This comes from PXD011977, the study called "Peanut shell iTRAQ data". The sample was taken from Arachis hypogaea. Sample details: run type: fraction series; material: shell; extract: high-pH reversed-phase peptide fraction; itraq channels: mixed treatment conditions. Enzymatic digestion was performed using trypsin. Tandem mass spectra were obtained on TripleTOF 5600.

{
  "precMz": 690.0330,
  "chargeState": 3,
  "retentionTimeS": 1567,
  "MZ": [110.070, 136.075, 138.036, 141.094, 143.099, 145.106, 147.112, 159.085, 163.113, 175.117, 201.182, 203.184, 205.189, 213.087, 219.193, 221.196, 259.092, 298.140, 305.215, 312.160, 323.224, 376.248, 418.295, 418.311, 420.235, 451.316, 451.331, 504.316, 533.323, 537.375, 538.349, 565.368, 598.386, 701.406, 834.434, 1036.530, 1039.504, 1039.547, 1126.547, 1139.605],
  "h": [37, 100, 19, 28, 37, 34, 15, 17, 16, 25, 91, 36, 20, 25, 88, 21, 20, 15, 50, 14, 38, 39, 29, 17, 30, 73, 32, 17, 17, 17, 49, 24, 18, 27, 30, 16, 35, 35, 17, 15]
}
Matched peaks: 136.075: imm Y, 451.316: y1, 538.349: y2, 418.295: b1, 701.406: y3, 565.368: b2
Potential peptides:
* (itraq8)-LFTEEDVTQYSK(itraq8), fairly confident, 90%
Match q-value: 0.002
From protein: MaoC-like domain-containing protein (Ahy_B07g088384, A0A444YEC6)
Taxon: Arachis hypogaea
Observed mass: 2067.077 Da